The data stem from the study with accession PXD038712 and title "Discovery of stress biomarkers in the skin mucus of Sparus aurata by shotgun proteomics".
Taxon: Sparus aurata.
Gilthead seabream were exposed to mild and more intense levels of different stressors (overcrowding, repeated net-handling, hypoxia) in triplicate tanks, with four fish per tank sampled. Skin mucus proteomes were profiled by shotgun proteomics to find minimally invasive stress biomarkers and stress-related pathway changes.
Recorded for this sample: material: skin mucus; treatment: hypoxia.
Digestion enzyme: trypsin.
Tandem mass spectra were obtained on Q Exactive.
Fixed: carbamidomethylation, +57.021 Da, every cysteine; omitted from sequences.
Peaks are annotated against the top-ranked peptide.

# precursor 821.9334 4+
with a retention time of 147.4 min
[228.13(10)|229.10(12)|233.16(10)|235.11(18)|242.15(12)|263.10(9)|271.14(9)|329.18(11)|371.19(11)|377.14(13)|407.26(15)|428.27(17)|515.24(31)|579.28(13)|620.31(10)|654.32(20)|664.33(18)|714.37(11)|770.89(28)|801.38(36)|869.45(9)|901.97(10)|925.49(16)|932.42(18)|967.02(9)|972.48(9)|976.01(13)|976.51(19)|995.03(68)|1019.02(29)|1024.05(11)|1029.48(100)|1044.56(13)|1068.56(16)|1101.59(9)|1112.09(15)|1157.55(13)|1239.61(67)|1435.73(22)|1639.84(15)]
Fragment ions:
229.10 PM internal
235.11 FS internal
242.15 QI internal
271.14 GVN internal
371.19 VDVG internal
407.26 VPIP internal
515.24 y9++
579.28 b10++
620.31 y11++
654.32 y6
664.33 b12++
770.89 b14++
801.38 y7
925.49 b17++
932.42 y8
972.48 b8
1029.48 y9
1157.55 b10
1239.61 y11
1435.73 y13
1639.84 b15
ID: KYTHEVDVGQIGVNVPIPVPLPMFSFTGSR (90%)
Modified residues: none; Molecular formula: C151H234N38O42S; Cleavages seen: 11 of 29; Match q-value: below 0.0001; Protein: Methylmalonate-semialdehyde/malonate-semialdehyde dehydrogenase [acylating], mitochondrial (ALDH6A1, A0A671YPH3); Species: Sparus aurata; Order not shown by the fragments: K1-V8, G9-Q10, I11-G12, V13-N14, P16-I17, P18-V19, P20-L21, S25-R30